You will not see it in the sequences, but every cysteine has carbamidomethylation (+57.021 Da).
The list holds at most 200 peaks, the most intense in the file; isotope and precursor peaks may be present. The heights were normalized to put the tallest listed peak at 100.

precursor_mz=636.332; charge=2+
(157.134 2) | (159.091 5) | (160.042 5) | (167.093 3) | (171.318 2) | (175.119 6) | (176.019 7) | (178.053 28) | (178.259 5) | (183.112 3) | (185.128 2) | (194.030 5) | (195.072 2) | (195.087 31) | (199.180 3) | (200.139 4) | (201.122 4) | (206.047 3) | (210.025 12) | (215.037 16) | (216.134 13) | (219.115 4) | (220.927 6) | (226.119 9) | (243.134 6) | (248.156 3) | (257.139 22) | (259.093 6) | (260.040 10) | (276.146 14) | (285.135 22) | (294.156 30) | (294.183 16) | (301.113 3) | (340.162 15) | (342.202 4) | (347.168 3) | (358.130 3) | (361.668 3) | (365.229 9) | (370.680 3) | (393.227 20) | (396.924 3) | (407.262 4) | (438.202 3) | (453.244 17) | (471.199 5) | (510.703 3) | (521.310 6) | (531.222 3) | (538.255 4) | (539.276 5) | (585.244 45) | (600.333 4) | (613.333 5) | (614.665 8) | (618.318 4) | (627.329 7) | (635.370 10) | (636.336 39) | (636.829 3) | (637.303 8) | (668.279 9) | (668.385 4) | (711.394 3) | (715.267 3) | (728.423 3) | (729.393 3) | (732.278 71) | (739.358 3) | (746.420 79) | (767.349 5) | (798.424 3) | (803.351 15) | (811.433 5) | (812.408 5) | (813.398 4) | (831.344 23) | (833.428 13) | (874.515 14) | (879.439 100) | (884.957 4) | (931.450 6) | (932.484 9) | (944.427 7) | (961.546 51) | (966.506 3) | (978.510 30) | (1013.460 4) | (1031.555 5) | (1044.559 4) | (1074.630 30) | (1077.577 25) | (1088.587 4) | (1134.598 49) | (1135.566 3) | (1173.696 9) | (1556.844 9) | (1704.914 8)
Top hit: HGVVPLAT(+27.99)YMR
ID confidence: 0.80
Measured neutral mass: 1270.649 Da
Fragment matches: 879.439 [y7]; 1134.598 [y10]; 636.336 [precursor++]; 195.087 [b2]; 978.510 [y8]; 294.156 [b3]; 1077.577 [y9]; 393.227 [b4]; 276.146 [b3-H2O]; 365.229 [a4]; 627.329 [precursor-H2O++]; 175.119 [y1]; 966.506 [b9]; 167.093 [a2]

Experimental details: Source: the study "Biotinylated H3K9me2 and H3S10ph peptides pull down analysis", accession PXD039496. organism=Mus musculus. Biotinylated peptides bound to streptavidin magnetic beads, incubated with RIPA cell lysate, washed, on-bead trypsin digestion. The sample: strain: EGFP-SSC cell line; material: spermatogonial stem cell lysate; treatment: H3K9me2 peptide bait; time: 48 h differentiation co-culture; extract: biotin-streptavidin peptide pull-down, on-bead digest. The sample was digested using trypsin. Measurements were performed with Orbitrap Fusion Lumos as the instrument. These are deconvoluted peaks, so an ion of higher charge, the precursor included, can appear at its 1+ m/z.